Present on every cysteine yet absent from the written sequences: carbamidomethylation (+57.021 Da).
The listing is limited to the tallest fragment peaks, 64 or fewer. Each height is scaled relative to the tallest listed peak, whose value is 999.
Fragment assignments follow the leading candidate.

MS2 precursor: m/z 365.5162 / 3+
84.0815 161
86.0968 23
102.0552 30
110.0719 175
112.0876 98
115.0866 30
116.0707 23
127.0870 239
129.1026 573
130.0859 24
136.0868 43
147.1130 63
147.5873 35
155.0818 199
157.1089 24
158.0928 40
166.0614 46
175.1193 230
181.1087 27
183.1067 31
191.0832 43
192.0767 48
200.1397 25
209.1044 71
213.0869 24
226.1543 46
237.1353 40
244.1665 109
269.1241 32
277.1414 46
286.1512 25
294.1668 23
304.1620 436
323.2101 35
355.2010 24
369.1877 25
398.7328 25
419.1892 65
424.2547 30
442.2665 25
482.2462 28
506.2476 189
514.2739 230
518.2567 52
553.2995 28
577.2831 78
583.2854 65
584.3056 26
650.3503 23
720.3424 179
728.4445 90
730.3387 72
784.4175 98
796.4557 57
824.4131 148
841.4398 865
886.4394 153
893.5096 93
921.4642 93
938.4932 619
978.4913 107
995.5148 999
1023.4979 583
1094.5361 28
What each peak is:
Imm-E 102.06
Imm-H 110.07
Imm-R-NH3 112.09
y1-H2O 157.11
y1-NH3 158.09
y1 175.12
a2 181.11
b3^2+ 183.11
b2 209.10
y2-H2O 286.15
y2 304.16
int(RPD) 369.19
y3 419.19
int(HRPD) 506.25
y4 518.26
b5 577.28
y6 730.34
y7 886.44
y8 1023.50
precursor 1094.54
Best match: AHRPDVDER
Assignment confidence: 99%
PTMs: none
Chemical formula: C44H71N17O16
Monoisotopic mass: 1093.5265 Da
Matched intensity: 30%
Bond coverage: 7 of 8
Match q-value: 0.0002
Source protein: Trehalose-phosphate synthase (otsA, A0ABY3Z2D3)
Position in protein: 269-277
Taxon: Streptomyces rimosus
Order taken from the database: P4-D5

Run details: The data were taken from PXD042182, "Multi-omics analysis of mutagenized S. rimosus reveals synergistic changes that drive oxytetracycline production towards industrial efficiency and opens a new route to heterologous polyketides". This sample is of Streptomyces rimosus subsp. rimosus origin. Experimental condition: material: cells. Digestion of the proteins employed trypsin. These spectra were measured on Q Exactive HF. Fragment peaks have been charge-reduced to 1+ wherever their charge could be determined.